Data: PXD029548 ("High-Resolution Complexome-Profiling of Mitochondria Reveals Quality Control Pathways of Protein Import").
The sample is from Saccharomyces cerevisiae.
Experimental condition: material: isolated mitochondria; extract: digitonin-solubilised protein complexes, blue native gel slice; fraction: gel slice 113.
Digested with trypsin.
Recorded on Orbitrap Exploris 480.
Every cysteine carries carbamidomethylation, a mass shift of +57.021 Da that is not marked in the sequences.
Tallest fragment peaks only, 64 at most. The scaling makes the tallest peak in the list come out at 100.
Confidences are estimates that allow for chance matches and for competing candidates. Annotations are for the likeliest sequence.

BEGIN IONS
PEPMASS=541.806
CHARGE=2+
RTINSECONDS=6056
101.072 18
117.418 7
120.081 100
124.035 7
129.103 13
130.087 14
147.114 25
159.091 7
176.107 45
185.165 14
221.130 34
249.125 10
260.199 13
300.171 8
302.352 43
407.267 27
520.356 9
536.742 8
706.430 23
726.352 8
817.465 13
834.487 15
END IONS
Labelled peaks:
ion	m/z
y1+ +K	147.114
y2+ +L	260.199
y3+ +F	407.267
y4+ +I	520.356
y5+ +W	706.430
y6+ +Q	834.487
b2+ +FT	249.125
y1-H2O+	129.103
y1-NH3+	130.087
y6-NH3+	817.465
a2+	221.130
int. WI	300.171
Imm-Q	101.072
Imm-F	120.081
Imm-W	159.091
Hits:
1. FTQWIFLK: confident
Modified residues: none; Elemental formula: C56H79N11O11; Matched intensity: 71%; Bonds covered: 6 of 7; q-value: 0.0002; Neutral mass: 1081.597 Da; Order not fixed by the main ion series: F1-T2